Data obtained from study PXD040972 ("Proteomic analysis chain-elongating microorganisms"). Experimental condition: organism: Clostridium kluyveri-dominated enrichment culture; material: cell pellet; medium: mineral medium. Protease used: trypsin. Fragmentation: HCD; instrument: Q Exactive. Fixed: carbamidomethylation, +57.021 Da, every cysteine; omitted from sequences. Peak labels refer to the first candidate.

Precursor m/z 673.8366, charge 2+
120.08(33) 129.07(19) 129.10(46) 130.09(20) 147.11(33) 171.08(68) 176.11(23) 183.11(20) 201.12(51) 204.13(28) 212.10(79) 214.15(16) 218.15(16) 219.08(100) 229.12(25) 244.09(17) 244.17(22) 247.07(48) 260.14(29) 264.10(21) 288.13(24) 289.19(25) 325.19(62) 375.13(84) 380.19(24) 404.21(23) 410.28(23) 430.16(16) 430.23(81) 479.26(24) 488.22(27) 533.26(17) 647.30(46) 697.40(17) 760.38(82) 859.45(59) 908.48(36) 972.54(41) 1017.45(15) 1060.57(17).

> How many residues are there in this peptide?
Residues: 12.

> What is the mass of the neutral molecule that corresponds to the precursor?
1345.659 Da; that is (m/z − 1.00728) times 2.

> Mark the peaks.
y1+ +K = 147.11 | y2+ +A = 218.15 | y3+ +A = 289.19 | y4+ +D = 404.21 | y5+ +E = 533.26 | y6+ +N = 647.30 | y7+ +I = 760.38 | y8+ +V = 859.45 | y8++ = 430.23 | y9+ +L = 972.54 | b2+ +DM = 247.07 | b3+ +Q = 375.13 | b4+ +L = 488.22 | y1-H2O+ = 129.10 | y1-NH3+ = 130.09 | y2-NH3+ = 201.12 | a2+ = 219.08 | int(NE) = 244.09 | int(NEDA) = 430.16

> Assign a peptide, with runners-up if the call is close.
#1 DMQLVINEDAAK, confident, 99%

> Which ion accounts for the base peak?
You are looking at a2+ at m/z 219.08, which corresponds to the first 2 residues (DM), charge 1+, minus CO.

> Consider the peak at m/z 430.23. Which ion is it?
The ion y8++ accounts for m/z 430.23: the last 8 residues (VINEDAAK), charge 2+.

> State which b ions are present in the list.
b2, b3 and b4.

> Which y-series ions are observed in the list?
y1, y2, y3, y4, y5, y6, y7, y8 and y9.